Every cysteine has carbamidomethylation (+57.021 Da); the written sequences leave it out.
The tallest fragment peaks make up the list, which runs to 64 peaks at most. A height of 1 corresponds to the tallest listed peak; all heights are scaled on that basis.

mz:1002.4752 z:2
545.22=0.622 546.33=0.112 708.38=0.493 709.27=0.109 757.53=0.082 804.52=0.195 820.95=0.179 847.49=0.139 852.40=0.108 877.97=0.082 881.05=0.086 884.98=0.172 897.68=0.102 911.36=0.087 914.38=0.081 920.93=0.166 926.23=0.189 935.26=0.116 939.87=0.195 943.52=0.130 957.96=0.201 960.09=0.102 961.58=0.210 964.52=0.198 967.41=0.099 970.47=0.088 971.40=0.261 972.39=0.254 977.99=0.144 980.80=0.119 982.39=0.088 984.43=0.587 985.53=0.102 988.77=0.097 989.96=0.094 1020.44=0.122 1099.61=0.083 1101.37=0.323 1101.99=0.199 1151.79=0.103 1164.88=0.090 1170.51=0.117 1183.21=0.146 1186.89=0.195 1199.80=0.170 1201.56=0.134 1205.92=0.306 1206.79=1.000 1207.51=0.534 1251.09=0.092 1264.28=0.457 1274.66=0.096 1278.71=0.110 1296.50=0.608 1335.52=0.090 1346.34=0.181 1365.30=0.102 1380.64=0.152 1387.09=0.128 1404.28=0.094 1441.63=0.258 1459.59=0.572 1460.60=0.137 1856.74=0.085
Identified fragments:
- 545.22: y4+
- 546.33: y4+ isotope
- 708.38: y5+
- 709.27: y5+ isotope
- 967.41: y7-NH3+
- 984.43: y7+
- 985.53: y7+ isotope
- 1020.44: b9+
- 1170.51: y9+
- 1296.50: b11+
- 1441.63: b12-H2O+
- 1459.59: b12+
- 1460.60: b12+ isotope
Plausible peptides:
#1 DLTEEFVGEYIYPCLR | strong
Elemental formula: C91H134N20O29S; Theoretical neutral mass: 2002.9346 Da; Precursor mass error: +0.6 ppm; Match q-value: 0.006; Precursor neutral mass: 2002.936 Da; Order not fixed by the main ion series: D1-V7, G8-E9, Y10-I11, P13-R16

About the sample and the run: Cleavage enzyme: trypsin. Ions fragmented via CID. Expect fragment mass errors of up to 0.5 m/z.